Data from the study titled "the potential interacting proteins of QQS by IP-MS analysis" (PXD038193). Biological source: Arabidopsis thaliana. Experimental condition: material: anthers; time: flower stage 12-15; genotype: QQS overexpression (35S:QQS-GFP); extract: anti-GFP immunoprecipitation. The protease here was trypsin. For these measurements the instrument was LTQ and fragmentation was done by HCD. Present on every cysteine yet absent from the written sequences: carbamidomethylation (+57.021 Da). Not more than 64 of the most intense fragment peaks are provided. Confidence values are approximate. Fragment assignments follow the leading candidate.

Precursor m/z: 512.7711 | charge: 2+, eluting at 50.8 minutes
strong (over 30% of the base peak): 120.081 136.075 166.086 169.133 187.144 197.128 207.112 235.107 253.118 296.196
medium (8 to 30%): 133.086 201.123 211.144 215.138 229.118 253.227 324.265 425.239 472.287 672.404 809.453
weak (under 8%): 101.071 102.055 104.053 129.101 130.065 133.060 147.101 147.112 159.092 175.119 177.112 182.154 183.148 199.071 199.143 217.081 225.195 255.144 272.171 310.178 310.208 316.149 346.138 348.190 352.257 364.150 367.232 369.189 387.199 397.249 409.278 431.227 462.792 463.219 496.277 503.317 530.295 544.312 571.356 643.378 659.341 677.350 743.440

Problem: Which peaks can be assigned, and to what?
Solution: 166.086 -> y1 +F, 253.118 -> y2 +S, 677.350 -> y6, 235.107 -> b2 +AY, 348.190 -> b3 +L, 544.312 -> b5 +PV, 643.378 -> b6 +V, 364.150 -> y3-18, 463.219 -> y4-18, 659.341 -> y6-18, 207.112 -> a2, 169.133 -> internal PV-28, 183.148 -> internal LP-28, 197.128 -> internal PV, 199.071 -> internal ES-18, 199.143 -> internal VV, 201.123 -> internal VE-28, 211.144 -> internal LP, 217.081 -> internal ES, 229.118 -> internal VE, 296.196 -> internal PVV, 316.149 -> internal VES, 409.278 -> internal LPVV, 425.239 -> internal PVVE, 102.055 -> immonium E, 120.081 -> immonium F, 136.075 -> immonium Y

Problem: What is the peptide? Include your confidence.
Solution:
- AYLPVVESF [99%]

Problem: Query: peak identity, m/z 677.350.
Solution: That peak, m/z 677.350, is y6: the last 6 residues (PVVESF), charge 1+.